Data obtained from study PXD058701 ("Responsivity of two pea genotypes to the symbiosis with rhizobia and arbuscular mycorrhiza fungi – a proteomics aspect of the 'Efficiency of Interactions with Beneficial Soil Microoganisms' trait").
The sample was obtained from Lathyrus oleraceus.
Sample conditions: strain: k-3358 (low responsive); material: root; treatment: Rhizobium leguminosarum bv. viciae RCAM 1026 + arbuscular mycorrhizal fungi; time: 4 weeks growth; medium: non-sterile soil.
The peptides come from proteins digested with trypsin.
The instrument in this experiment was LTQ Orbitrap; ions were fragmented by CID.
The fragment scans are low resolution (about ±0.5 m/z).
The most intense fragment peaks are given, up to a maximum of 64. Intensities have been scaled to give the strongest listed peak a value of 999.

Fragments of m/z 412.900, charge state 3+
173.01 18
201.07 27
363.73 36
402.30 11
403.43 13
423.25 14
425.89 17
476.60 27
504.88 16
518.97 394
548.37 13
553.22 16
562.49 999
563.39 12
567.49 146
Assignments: 201.07 b2 | 518.97 y9(2+) | 562.49 y10(2+)
Peptide call: ISGEALKDLYK (confidence 90%)
Calculated mass: 1235.6762 Da
Bonds covered: 2 of 10
Source protein: phosphopyruvate hydratase (KIW84_031434, A0A9D4XT24)
Protein positions: 278-288
Organism: Pisum sativum
Measured neutral mass: 1235.678 Da
Residues whose order the peaks leave open: G3-K11